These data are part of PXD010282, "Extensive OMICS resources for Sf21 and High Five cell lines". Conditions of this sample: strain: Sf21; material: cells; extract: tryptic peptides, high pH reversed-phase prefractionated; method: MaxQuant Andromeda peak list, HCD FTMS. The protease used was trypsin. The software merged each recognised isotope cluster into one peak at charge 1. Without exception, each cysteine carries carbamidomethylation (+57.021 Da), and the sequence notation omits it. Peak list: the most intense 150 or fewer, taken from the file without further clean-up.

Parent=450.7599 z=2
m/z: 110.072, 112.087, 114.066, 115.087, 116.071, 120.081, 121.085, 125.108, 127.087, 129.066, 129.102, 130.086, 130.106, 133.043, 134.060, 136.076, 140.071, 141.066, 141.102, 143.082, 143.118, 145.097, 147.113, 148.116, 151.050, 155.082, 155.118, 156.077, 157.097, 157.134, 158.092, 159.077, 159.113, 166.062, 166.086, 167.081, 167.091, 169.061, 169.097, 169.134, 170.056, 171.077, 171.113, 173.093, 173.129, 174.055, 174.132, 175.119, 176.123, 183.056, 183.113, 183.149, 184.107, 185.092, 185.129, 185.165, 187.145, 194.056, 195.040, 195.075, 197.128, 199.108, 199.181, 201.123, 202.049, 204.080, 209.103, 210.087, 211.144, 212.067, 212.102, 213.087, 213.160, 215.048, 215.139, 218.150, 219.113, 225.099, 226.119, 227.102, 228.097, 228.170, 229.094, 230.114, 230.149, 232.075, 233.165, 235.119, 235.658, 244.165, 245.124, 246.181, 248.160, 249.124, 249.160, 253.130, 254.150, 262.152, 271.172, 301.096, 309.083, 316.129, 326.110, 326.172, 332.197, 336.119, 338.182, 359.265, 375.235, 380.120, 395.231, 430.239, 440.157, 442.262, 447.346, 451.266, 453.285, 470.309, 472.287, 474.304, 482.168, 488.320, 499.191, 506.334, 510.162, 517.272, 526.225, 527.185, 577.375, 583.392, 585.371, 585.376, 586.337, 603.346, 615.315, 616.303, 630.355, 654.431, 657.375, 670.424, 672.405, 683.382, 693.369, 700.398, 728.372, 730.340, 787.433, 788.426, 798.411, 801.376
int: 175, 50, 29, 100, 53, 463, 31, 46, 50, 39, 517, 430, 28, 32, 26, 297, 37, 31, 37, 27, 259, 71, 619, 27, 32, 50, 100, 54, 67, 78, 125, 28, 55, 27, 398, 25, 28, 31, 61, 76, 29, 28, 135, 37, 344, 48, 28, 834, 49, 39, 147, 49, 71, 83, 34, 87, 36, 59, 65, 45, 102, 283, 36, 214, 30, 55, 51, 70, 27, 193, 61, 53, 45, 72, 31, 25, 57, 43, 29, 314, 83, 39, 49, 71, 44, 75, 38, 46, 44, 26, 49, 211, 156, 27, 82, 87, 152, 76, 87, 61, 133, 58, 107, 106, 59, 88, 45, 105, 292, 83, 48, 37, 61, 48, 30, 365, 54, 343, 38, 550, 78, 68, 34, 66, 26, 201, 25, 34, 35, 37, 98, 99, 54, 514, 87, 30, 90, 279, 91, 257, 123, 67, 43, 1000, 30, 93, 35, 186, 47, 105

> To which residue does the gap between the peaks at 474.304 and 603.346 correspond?
For a gap of 129.042, the match is glutamate (E), with residue mass 129.043.

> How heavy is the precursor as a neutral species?
Evaluating 2 × (m/z − 1.00728) gives 899.505 Da.

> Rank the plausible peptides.
LSPEVISR [99%]

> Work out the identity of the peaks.
175.119 y1
262.152 y2
375.235 y3
474.304 y4
603.346 y5
700.398 y6
787.433 y7
201.123 b2
158.092 y1-NH3
245.124 y2-NH3
183.113 b2-H2O
173.129 a2
326.172 int. PEV
112.087 Imm-R-NH3
174.132 a2 M+1
176.123 y1 M+1

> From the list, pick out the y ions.
y1, y2, y3, y4, y5, y6 and y7.